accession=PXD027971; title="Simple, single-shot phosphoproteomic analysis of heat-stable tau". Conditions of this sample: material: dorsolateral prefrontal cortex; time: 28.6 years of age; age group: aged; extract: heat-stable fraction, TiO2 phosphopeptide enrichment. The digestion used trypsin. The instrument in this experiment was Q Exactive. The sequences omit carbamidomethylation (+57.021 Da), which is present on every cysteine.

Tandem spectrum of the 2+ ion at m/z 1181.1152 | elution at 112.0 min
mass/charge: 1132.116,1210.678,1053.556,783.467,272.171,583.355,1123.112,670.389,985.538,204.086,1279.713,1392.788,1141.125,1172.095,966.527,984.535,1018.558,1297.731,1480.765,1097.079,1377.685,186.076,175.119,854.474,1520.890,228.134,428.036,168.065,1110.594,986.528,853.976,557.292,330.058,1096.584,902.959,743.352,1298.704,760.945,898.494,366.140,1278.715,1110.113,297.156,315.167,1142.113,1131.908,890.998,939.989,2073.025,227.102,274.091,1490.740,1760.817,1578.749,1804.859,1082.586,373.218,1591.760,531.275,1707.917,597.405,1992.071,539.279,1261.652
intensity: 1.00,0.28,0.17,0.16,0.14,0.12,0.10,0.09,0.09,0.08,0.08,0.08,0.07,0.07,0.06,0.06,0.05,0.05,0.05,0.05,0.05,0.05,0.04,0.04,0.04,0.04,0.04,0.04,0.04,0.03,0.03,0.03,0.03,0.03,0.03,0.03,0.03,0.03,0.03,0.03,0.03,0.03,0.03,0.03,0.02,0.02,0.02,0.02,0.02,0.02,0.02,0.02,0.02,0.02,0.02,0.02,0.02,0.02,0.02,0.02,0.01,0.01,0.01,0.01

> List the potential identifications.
{"VQSLEGEKLS(+79.97)PKSDISPLTPR": "90%"}

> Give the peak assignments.
y1 175.119; y2 272.171; y3 373.218; y5 583.355; y6 670.389; y7 783.467; y8 898.494; y9 985.538; y11 1210.678; y12 1377.685; y13 1490.740; y16++ 902.959; b2 228.134; b3 315.167; b5 557.292; b7 743.352; b9 984.535; b14 1578.749; y10-NH3 1096.584; y12-H3PO4 1279.713; y13-H3PO4 1392.788; y14-H3PO4 1520.890; y14-H3PO4++ 760.945; y16-H3PO4++ 853.976; y19-H3PO4++ 1018.558; y20-H3PO4++ 1082.586; b3-H2O 297.156; b5-H2O 539.279; b9-H2O 966.527; b10-H3PO4 1053.556; b12-H3PO4 1278.715; b14-H3PO4 1480.765; b16-H2O 1760.817; b19-H3PO4 1992.071; b19-NH3 2073.025; parent-H3PO4++ 1132.116; parent-H2O++ 1172.095; y16-H3PO4++ isotope 854.474

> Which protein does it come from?
Microtubule-associated protein 1B (Map1b, P15205, Rattus norvegicus), residues 1763 to 1783; it is shared, with other genes numbering 2.